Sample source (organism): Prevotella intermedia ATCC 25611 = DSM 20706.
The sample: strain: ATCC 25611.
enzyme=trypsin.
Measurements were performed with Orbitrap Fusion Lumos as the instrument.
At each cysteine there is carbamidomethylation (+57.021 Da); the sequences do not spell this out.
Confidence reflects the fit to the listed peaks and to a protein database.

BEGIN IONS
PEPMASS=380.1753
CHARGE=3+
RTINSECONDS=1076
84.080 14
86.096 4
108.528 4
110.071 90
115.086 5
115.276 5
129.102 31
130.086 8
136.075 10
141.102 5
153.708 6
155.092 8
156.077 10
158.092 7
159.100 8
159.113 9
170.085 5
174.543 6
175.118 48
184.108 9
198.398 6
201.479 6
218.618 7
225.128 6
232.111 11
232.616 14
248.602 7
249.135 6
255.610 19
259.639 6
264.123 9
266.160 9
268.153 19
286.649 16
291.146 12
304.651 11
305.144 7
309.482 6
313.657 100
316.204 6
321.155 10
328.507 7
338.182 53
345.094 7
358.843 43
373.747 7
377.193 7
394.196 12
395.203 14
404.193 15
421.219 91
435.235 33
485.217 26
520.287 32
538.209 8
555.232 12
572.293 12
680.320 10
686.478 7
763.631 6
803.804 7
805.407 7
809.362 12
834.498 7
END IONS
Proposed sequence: HKECVM[+15.9949]YR
Estimated probability: 99%
Molecular formula: C47H75N15O14S2 | Precursor error: -1.6 ppm | Bond coverage: 6 of 7 | Precursor neutral mass: 1137.504 Da | Order not shown by the fragments: H1-K2
Fragment annotation: y1 (175.118), y2 (338.182), y3 (485.217), b2 (266.160), b3 (395.203), b4 (555.232), y1-17 (158.092), y2-17 (321.155), y3-64 (421.219), y4-64 (520.287), y5-64 (680.320), y6-64 (809.362), b2-17 (249.135), b3-18 (377.193), b4-17 (538.209), p-64^3+ (358.843), K-17 immonium (84.080), H immonium (110.071), Y immonium (136.075)